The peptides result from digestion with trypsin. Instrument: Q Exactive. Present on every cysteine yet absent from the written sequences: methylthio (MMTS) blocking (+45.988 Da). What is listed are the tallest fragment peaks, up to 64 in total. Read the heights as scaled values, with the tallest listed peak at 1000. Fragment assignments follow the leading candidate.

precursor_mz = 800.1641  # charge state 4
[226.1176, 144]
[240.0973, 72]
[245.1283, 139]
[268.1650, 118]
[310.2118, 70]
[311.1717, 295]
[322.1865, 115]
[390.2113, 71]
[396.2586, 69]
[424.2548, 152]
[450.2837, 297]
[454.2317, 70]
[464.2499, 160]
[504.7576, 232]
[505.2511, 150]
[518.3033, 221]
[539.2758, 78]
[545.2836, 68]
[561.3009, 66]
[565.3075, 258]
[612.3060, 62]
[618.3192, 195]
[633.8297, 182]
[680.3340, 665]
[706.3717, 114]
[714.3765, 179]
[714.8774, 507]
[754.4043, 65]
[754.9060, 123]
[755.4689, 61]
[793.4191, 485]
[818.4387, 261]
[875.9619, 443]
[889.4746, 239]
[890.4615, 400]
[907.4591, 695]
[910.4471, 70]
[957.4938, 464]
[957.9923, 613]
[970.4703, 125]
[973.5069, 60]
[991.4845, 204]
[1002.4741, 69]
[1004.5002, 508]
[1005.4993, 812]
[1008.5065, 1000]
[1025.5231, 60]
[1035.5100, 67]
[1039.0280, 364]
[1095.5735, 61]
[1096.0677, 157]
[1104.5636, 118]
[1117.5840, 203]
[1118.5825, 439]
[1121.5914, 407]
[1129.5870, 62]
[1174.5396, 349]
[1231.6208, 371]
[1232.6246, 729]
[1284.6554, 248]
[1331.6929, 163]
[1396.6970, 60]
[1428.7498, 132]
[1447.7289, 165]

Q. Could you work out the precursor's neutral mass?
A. 3196.627 Da, found by subtracting 1.00728 from the m/z and multiplying the difference by 4.

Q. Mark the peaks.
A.
322.1865 → y2
450.2837 → y3
565.3075 → y4
680.3340 → y5
793.4191 → y6
907.4591 → y7
454.2317 → y7(2+)
1008.5065 → y8
504.7576 → y8(2+)
1121.5914 → y9
561.3009 → y9(2+)
1284.6554 → y10
1447.7289 → y11
390.2113 → b3
518.3033 → b4
1129.5870 → b10
633.8297 → b11(2+)
754.4043 → b13(2+)
875.9619 → b16(2+)
957.4938 → b17(2+)
1039.0280 → b18(2+)
1095.5735 → b19(2+)
991.4845 → y8-17
1104.5636 → y9-17
957.9923 → y16-17(2+)
226.1176 → b2-17
1096.0677 → b19(2+) M+1

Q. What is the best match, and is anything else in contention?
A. KNFKPQGSIEHLQSGVYYLTNIDDKFR, probability 99%

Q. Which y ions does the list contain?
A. y2, y3, y4, y5, y6, y7, y8, y9, y10 and y11.